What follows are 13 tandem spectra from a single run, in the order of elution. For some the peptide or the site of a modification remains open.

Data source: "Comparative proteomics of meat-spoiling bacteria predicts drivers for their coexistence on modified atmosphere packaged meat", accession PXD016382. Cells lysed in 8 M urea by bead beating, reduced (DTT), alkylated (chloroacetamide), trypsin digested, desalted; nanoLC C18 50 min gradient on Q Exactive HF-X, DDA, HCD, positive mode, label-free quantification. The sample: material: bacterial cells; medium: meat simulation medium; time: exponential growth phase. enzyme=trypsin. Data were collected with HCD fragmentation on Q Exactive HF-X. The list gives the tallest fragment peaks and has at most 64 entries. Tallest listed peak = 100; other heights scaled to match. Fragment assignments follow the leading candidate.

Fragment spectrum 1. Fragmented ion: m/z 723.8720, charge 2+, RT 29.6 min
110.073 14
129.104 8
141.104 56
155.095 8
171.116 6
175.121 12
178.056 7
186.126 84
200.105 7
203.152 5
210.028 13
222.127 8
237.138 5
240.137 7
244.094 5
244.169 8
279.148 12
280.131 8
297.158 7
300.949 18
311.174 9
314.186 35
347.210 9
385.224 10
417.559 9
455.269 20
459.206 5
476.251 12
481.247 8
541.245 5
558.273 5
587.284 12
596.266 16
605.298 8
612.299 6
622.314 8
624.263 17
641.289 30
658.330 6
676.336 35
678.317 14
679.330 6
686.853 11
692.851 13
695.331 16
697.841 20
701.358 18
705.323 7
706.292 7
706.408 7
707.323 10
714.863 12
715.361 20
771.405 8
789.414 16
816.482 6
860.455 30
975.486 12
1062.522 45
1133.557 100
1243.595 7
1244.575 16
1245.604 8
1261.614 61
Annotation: 1133.557 is y11, 186.126 is b1, 1261.614 is y12, 1062.522 is y10, 314.186 is b2, 676.336 is y6, 641.289 is b6-NH3, 860.455 is y8, 715.361 is p-NH3 2+, 789.414 is y7, 1244.575 is y12-NH3, 175.121 is y1, 587.284 is b5, 714.863 is p-H2O 2+, 476.251 is y4, 975.486 is y9, 385.224 is b3, 347.210 is y3, 622.314 is y12-H2O 2+, 605.298 is y5, 771.405 is b7, 200.105 is internal-QA, 297.158 is b2-NH3, 1243.595 is y12-H2O, 658.330 is b6, 558.273 is y11-H2O 2+
Proposed peptides: {"(cam)-KQASDAIAEEATR": "75%", "K(cam)QASDAIAEEATR": "15%"}
Observed mass: 1445.729 Da

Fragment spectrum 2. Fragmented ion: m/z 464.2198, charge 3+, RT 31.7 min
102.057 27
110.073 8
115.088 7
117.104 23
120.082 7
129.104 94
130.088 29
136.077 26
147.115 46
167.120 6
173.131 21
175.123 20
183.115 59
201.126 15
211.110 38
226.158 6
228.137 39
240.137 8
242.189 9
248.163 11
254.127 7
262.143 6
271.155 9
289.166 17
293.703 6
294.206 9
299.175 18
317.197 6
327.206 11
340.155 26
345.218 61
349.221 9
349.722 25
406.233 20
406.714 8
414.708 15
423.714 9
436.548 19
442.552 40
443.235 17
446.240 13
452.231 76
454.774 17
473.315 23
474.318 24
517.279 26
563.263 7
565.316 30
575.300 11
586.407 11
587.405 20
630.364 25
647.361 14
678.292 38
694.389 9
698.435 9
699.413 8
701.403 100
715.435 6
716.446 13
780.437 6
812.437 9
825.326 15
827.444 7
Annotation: 452.231 is y3, 442.552 is p-CH4SO 3+, 678.292 is b5, 565.316 is y4, 102.057 is imm(E), 136.077 is imm(Y), 175.123 is y1, 289.166 is y2, 825.326 is b6, 271.155 is b2, 254.127 is b2-NH3, 563.263 is b4
Proposed peptides: {"NRYEDM(ox)IYNR with an M+1 precursor": "99%"}
Modified residues: oxidation on M6
Observed mass: 1389.638 Da (M+1 peak)

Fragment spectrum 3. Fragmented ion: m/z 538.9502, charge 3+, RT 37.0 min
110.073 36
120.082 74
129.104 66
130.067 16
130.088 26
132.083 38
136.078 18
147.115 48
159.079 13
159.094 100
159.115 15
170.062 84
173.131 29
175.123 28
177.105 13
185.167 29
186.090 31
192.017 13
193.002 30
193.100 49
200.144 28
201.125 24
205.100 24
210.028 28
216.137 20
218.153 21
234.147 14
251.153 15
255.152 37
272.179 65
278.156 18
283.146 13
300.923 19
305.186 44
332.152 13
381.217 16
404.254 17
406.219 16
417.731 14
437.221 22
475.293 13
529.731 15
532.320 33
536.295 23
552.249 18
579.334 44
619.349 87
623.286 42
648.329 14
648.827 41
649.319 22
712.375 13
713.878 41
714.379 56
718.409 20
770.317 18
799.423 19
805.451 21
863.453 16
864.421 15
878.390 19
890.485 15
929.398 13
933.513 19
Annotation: 159.094 is imm(W), 619.349 is y7, 129.104 is y1-H2O, 272.179 is a2, 714.379 is y15 2+ 13C, 147.115 is y1, 305.186 is y3, 648.827 is y14-NH3 2+, 713.878 is y15 2+, 110.073 is imm(H), 532.320 is y6, 200.144 is y2-H2O, 130.088 is y1-NH3, 201.125 is y2-NH3, 218.153 is y2, 805.451 is y9, 878.390 is b8-NH3, 933.513 is y11, 404.254 is y4, 648.329 is y14-H2O 2+, 332.152 is b5-NH3 2+, 475.293 is y5
Proposed peptides: {"WLQDHGASVSGAVSAK with an M+2 precursor": "99%"}
Modified residues: none
Observed mass: 1613.829 Da (M+2 peak)

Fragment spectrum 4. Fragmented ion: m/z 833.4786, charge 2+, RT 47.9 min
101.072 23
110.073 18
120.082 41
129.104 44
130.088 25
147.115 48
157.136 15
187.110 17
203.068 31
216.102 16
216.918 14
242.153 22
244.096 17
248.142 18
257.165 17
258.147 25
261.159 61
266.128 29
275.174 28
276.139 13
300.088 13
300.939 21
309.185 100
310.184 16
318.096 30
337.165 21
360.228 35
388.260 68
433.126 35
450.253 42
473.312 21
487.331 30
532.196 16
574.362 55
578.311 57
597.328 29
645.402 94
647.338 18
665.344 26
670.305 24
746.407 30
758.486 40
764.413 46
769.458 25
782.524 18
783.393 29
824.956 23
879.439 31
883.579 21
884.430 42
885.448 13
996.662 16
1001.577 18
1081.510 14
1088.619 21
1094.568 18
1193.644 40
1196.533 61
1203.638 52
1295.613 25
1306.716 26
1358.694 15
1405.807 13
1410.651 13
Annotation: 261.159 is y2, 147.115 is y1, 129.104 is y1-H2O, 884.430 is b7, 120.082 is imm(F), 1193.644 is b10, 360.228 is y3, 597.328 is b10 2+, 783.393 is b6, 1306.716 is b11, 769.458 is y13 2+, 130.088 is y1-NH3, 670.305 is b5, 824.956 is p-NH3 2+, 101.072 is a1, 473.312 is y4, 883.579 is y8, 110.073 is imm(H), 782.524 is y7, 248.142 is a2, 1094.568 is b9, 996.662 is y9, 1405.807 is b12, 276.139 is b2
Proposed peptides: {"(cam)-AFEQHLTPIVIVNK": "50%"}
Observed mass: 1664.943 Da

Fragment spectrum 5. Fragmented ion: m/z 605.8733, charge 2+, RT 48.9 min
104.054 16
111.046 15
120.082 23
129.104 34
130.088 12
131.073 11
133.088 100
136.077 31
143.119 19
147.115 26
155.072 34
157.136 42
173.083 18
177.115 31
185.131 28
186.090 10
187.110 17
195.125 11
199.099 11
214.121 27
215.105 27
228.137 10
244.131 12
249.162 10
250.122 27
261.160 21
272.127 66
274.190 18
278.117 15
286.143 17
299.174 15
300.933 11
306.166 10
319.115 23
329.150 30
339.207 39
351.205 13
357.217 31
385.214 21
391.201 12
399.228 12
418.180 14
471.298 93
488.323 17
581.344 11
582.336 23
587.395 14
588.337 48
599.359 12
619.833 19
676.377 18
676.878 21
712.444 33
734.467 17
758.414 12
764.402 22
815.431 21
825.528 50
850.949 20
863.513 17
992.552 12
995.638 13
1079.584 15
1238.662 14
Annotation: 471.298 is y4, 272.127 is b3, 825.528 is y7, 339.207 is internal-LQP, 129.104 is y1-H2O, 712.444 is y6, 357.217 is y3-NH3, 215.105 is b2, 147.115 is y1, 582.336 is y5-NH3, 261.160 is y2, 385.214 is b4, 286.143 is internal-DGI, 187.110 is a2, 995.638 is y9, 244.131 is a3, 399.228 is internal-DGII, 599.359 is y5, 130.088 is y1-NH3
Proposed peptides: {"VDGIILQPINK with an M+1 precursor": "99%"}
Modified residues: none
Observed mass: 1209.732 Da (M+1 peak)

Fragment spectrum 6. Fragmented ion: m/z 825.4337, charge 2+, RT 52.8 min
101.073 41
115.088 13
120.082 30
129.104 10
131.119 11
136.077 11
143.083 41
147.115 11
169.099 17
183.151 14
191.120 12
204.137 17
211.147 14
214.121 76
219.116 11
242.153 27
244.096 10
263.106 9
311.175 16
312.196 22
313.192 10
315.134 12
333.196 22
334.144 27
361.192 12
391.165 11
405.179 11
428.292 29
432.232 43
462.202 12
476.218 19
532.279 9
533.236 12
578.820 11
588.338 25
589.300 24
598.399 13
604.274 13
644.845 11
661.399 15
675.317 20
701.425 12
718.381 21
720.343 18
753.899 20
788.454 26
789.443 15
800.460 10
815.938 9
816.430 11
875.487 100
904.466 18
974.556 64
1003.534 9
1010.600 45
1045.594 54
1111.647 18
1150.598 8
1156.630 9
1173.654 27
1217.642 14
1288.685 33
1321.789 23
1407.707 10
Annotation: 101.073 is imm(Q), 120.082 is imm(F), 242.153 is b2, 589.300 is y7, 720.343 is y8, 904.466 is y10, 204.137 is y2, 816.430 is b8, 147.115 is y1, 129.104 is y1-H2O, 1407.707 is y15, 313.192 is b3, 1003.534 is y11, 532.279 is y6, 1150.598 is y12
Proposed peptides: {"IQAGEFVAIMGPSGSGK with an M+1 precursor": "99%"}
Modified residues: none
Protein: ABC transporter ATP-binding protein (KII88_04105, A0AB35FYN5)
Location: 28-44
Protein's organism: Leuconostoc gelidum
Observed mass: 1648.853 Da (M+1 peak)

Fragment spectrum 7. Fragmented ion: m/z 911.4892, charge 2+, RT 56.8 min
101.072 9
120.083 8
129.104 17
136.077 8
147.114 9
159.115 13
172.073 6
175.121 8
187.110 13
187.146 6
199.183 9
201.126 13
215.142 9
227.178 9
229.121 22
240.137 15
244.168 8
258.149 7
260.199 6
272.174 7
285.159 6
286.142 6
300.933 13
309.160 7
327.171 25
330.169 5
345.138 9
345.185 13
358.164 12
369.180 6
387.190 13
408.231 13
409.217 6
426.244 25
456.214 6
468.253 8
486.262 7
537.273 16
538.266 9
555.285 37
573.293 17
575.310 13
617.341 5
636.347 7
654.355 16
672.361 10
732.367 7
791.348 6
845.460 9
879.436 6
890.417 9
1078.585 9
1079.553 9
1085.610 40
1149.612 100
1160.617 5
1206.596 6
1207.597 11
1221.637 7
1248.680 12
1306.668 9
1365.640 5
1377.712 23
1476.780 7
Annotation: 1149.612 is y10, 1085.610 is y10-CH4SO, 555.285 is b6-H2O, 426.244 is b5-H2O, 327.171 is b4-H2O, 1377.712 is y12, 229.121 is internal-VE, 129.104 is y1-H2O, 573.293 is b6, 654.355 is b7-H2O, 240.137 is internal-VGT-H2O, 159.115 is a2, 387.190 is internal-GTVE, 575.310 is y10 2+, 201.126 is internal-TV, 187.110 is b2, 345.185 is b4, 1248.680 is y11, 672.361 is b7, 147.114 is y1, 101.072 is imm(Q), 1079.553 is b11-H2O, 120.083 is imm(F), 258.149 is internal-VGT, 1476.780 is y13, 260.199 is y2, 330.169 is internal-TVE
Proposed peptides: {"SVGTVEVPQEAFM(ox)AVLK with an M+1 precursor": "90%"}
Modified residues: oxidation on M13
Observed mass: 1820.964 Da (M+1 peak)

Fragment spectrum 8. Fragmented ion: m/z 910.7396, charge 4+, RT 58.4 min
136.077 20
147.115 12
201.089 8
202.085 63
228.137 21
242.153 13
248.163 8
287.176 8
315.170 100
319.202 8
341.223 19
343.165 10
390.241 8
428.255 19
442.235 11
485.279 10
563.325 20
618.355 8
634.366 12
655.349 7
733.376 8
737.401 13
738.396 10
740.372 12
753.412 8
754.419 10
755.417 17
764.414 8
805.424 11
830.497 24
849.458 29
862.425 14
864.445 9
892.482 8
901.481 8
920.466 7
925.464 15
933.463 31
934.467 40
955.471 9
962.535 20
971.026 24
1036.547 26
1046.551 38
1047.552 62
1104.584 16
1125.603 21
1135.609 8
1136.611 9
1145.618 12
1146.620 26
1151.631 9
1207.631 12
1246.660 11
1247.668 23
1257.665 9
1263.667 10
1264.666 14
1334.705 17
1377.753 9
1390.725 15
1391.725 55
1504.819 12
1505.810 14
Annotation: 849.458 is y8, 1036.547 is b19 2+, 971.026 is b18 2+, 1125.603 is y10, 962.535 is y9, 136.077 is imm(Y), 563.325 is y5, 634.366 is y6, 1207.631 is b22 2+, 147.115 is y1, 805.424 is b22 3+
Proposed peptides: {"STTINHIIGELHPQQGTIMLNDVYLSQAPTAFK with an M+2 precursor": "90%"}
Modified residues: none
Observed mass: 3638.929 Da (M+2 peak)

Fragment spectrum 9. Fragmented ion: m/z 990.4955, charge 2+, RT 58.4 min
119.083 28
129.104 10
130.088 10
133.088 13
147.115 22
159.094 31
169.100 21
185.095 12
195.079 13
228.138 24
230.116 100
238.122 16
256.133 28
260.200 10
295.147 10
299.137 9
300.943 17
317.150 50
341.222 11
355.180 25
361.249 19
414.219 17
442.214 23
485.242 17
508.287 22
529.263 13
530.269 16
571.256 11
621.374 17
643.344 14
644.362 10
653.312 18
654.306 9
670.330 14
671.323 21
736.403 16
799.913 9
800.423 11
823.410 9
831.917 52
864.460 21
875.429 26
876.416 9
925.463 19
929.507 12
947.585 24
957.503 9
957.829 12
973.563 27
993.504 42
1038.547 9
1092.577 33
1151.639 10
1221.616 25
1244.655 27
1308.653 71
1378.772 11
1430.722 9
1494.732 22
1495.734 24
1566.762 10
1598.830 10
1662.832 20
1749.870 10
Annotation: 230.116 is b2, 1308.653 is y11, 831.917 is y14 2+, 317.150 is b3, 993.504 is y8, 1092.577 is y9, 159.094 is imm(W), 256.133 is internal-SPA, 1244.655 is y11-CH4SO, 875.429 is y15 2+, 355.180 is internal-PAW, 1221.616 is y10, 1495.734 is y12 13C, 442.214 is internal-SPAW, 508.287 is y4, 1494.732 is y12, 147.115 is y1, 671.323 is b6, 864.460 is y7, 169.100 is internal-PA, 1662.832 is y14, 361.249 is y3, 653.312 is b6-H2O, 621.374 is y5, 485.242 is b5, 238.122 is internal-SPA-H2O, 736.403 is y6, 670.330 is internal-PAWSEV, 185.095 is internal-SP, 929.507 is y8-CH4SO, 571.256 is internal-PAWSE, 260.200 is y2, 1749.870 is y15, 130.088 is y1-NH3, 129.104 is y1-H2O, 1598.830 is y14-CH4SO, 299.137 is b3-H2O, 799.913 is y14-CH4SO 2+, 823.410 is y14-NH3 2+
Proposed peptides: {"TQSPAWSEVEQDIM(ox)TLK with an M+1 precursor": "99%"}
Modified residues: oxidation on M14
Protein: Phosphoenolpyruvate carboxylase (ppcA, A0AB35G241)
Location: 439-455
Protein's organism: Leuconostoc gelidum
Observed mass: 1978.976 Da (M+1 peak)

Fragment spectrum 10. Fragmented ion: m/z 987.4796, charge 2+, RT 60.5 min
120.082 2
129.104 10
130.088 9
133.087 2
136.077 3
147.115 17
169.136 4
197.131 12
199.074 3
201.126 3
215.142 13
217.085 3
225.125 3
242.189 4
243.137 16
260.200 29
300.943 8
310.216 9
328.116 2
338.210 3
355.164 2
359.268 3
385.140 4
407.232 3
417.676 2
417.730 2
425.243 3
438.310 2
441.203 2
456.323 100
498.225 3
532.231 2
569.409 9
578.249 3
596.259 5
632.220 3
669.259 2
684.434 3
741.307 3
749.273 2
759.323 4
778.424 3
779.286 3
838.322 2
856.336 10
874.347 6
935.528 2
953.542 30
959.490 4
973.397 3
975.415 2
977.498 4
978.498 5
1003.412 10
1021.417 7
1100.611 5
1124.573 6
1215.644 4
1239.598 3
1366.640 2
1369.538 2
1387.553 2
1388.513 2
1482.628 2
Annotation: 456.323 is y4, 953.542 is y9, 260.200 is y2, 147.115 is y1, 243.137 is b2, 215.142 is a2, 197.131 is internal-PV, 856.336 is b7-H2O, 1003.412 is b8-H2O, 129.104 is y1-H2O, 130.088 is y1-NH3, 569.409 is y5, 310.216 is internal-IPV, 1021.417 is b8, 874.347 is b7, 1100.611 is y10, 596.259 is b5, 242.189 is y2-H2O, 1215.644 is y11, 759.323 is b6, 169.136 is internal-PV-CO, 385.140 is internal-PGDD, 578.249 is b5-H2O, 338.210 is b3-H2O, 498.225 is internal-PGDDI, 359.268 is y3, 136.077 is imm(Y), 425.243 is b4-H2O, 741.307 is b6-H2O, 225.125 is b2-H2O, 201.126 is internal-LS, 684.434 is y6, 441.203 is internal-DDIP, 438.310 is y4-H2O, 120.082 is imm(F), 935.528 is y9-H2O, 1387.553 is b12-H2O
Proposed peptides: {"ELLSEYDFPGDDIPVLK plus an aluminium ion in place of three protons (+23.958 Da), site not determined": "90%"}
Observed mass: 1972.945 Da

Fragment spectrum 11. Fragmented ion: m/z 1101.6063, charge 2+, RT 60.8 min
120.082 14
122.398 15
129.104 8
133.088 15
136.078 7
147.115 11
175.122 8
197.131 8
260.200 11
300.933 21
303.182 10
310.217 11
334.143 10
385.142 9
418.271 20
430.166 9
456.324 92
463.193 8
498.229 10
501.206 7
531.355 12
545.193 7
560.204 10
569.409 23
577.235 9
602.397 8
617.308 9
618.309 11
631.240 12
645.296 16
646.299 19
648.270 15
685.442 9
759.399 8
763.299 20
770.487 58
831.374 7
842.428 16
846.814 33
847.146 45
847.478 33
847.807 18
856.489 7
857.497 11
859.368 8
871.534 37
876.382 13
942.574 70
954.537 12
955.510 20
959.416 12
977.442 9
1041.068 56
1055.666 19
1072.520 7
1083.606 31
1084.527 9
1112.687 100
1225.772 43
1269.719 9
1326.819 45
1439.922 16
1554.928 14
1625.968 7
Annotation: 1112.687 is y12, 942.574 is y10, 770.487 is y8, 1326.819 is y14, 1225.772 is y13, 871.534 is y9, 418.271 is y4, 763.299 is b7, 1055.666 is y11, 648.270 is b6, 120.082 is imm(F), 1554.928 is y16, 876.382 is b8, 631.240 is b6-NH3, 531.355 is y5, 959.416 is b9-H2O, 147.115 is y1, 334.143 is b3, 560.204 is b5-NH3, 577.235 is b5, 430.166 is internal-AN(deam)EN, 977.442 is b9, 129.104 is y1-H2O, 463.193 is b4, 602.397 is y6, 859.368 is b8-NH3, 1625.968 is y17, 1072.520 is b10-H2O
Proposed peptides: {"FAN(deam)ENADLTLGIATPAALSLAK": "95%"}
Modified residues: deamidation on N3
Observed mass: 2201.198 Da

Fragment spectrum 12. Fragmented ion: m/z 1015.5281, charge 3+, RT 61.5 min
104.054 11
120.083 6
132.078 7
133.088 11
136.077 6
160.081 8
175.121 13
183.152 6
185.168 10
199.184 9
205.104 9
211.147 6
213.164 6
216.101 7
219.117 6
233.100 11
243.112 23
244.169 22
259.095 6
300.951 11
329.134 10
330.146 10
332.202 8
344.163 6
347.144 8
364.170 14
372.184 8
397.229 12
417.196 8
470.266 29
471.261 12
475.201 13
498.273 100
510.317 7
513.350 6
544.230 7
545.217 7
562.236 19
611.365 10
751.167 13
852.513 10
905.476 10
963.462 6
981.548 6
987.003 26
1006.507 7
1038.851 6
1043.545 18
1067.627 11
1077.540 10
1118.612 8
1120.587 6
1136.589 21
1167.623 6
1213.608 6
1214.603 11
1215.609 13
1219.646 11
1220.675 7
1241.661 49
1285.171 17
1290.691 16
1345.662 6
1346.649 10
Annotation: 498.273 is y4, 1241.661 is y20 2+, 987.003 is y16 2+, 243.112 is internal-NQ, 1136.589 is y18 2+, 562.236 is b5, 1043.545 is y17 2+, 1285.171 is y21 2+, 1290.691 is y11, 475.201 is b4, 175.121 is y1, 397.229 is internal-PIW, 104.054 is imm(M), 1219.646 is y10, 233.100 is b2, 330.146 is internal-NQS, 329.134 is b3-H2O, 852.513 is y7, 905.476 is y15 2+, 611.365 is y5, 205.104 is a2, 347.144 is b3, 1118.612 is y9, 510.317 is internal-PIWI, 216.101 is internal-TN, 544.230 is b5-H2O, 545.217 is b5-NH3, 211.147 is internal-PI, 183.152 is internal-PI-CO, 981.548 is y8, 136.077 is imm(Y), 344.163 is internal-TNQ
Proposed peptides: {"MTNQSPIWIYYENIATHEQLLPPER with an M+1 precursor": "90%"}
Modified residues: none
Observed mass: 3043.562 Da (M+1 peak)

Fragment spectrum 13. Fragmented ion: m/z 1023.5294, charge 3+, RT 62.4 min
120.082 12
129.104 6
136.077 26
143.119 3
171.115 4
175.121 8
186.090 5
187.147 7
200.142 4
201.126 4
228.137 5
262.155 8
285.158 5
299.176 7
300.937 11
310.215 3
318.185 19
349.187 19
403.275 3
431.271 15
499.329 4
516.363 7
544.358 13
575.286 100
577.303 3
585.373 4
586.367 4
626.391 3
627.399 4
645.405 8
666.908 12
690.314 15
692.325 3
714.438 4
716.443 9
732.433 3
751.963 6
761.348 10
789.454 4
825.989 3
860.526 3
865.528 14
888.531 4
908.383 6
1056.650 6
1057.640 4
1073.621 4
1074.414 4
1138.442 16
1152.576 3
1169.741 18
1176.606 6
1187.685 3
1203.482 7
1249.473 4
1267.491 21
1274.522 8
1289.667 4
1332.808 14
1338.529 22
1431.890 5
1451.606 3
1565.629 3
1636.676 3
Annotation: 575.286 is y5, 136.077 is imm(Y), 1338.529 is y12, 1267.491 is y11, 318.185 is b3, 349.187 is y3, 1169.741 is b11, 1138.442 is y10, 431.271 is b4, 690.314 is y6, 865.528 is b16 2+, 1332.808 is b12, 544.358 is b5, 666.908 is b12 2+, 120.082 is imm(F), 761.348 is y7, 716.443 is b13 2+, 1274.522 is y12-CH4SO, 262.155 is y2, 175.121 is y1, 645.405 is b6, 1203.482 is y11-CH4SO, 516.363 is a5, 299.176 is internal-ANL, 908.383 is y8, 1056.650 is b10, 751.963 is b14 2+, 1431.890 is b13, 285.158 is internal-VAN, 228.137 is internal-NL, 186.090 is internal-AN, 1249.473 is y11-H2O, 627.399 is b6-H2O, 200.142 is internal-NL-CO, 171.115 is b2, 585.373 is b11 2+, 1451.606 is y13, 310.215 is internal-PVL, 732.433 is b7, 403.275 is a4, 143.119 is a2
Proposed peptides: {"GLFLLTSKPVLYVANLAEDDM(ox)ADPESSR with an M+1 precursor": "99%"}
Modified residues: oxidation on M21
Observed mass: 3067.566 Da (M+1 peak)